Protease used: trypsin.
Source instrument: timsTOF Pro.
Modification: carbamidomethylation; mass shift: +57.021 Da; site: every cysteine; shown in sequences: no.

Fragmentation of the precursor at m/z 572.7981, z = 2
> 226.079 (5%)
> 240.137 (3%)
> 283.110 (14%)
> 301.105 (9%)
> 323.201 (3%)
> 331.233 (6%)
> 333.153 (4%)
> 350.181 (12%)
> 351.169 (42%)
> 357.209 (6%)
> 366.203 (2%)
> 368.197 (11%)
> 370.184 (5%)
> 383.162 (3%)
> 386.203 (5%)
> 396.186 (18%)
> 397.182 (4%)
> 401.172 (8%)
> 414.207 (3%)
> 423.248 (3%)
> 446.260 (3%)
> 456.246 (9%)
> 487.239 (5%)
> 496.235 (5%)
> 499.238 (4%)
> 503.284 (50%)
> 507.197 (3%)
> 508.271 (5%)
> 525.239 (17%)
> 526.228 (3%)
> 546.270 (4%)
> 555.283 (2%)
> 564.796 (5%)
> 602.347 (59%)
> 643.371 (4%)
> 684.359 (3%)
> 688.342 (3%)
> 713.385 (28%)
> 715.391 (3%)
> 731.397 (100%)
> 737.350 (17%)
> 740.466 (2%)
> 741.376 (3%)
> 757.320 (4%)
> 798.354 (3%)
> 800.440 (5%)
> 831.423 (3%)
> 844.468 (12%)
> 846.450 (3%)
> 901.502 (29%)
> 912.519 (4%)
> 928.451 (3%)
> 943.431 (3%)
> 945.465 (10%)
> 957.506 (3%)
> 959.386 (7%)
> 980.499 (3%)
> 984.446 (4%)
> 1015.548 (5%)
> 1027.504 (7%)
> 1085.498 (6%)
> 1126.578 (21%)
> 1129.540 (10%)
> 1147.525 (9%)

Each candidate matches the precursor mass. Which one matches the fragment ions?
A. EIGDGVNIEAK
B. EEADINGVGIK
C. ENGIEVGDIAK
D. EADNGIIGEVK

Option C, ENGIEVGDIAK. Per candidate, the matched b and y ions number 2 for A, 2 for B, 10 for C and 2 for D.

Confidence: very strong, 99%
Marked peaks:
m/z 226.08: b2-H2O
m/z 331.23: y3
m/z 366.20: y7²⁺
m/z 396.19: b4-H2O
m/z 446.26: y4
m/z 503.28: y5
m/z 508.27: y10²⁺
m/z 525.24: b5-H2O
m/z 602.35: y6
m/z 713.39: y7-H2O
m/z 731.40: y7
m/z 844.47: y8
m/z 901.50: y9
m/z 1015.55: y10